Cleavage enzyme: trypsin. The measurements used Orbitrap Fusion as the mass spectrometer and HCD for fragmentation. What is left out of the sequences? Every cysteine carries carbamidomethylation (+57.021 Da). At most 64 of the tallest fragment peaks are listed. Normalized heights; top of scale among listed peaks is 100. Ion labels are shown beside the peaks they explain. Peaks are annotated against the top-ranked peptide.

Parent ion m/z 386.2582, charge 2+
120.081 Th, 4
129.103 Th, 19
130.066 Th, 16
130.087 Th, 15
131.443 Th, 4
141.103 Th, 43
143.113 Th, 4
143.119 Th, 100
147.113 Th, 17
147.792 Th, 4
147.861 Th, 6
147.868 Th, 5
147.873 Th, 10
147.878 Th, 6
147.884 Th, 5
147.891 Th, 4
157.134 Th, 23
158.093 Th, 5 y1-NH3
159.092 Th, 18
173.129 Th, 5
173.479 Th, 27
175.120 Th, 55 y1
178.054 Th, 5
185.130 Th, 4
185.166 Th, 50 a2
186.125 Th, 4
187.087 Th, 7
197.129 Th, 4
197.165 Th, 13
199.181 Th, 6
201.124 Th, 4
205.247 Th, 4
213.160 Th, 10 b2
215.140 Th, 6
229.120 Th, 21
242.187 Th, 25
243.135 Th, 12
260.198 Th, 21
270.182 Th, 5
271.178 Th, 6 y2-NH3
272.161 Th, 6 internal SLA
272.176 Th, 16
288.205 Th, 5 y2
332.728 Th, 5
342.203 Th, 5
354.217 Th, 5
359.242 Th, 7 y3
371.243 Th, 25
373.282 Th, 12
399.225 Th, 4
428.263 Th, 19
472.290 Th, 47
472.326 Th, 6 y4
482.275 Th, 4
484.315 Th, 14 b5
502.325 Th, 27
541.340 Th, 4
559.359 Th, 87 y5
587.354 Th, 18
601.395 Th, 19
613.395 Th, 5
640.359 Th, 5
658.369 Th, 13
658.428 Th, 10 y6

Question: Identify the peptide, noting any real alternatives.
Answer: LVSLALR - high

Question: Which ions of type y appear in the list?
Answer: y1, y2, y3, y4, y5 and y6.

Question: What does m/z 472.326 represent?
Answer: The peak at m/z 472.326 is the ion y4, which here means the last 4 residues (LALR), charge 1+.

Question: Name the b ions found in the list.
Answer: b2 and b5.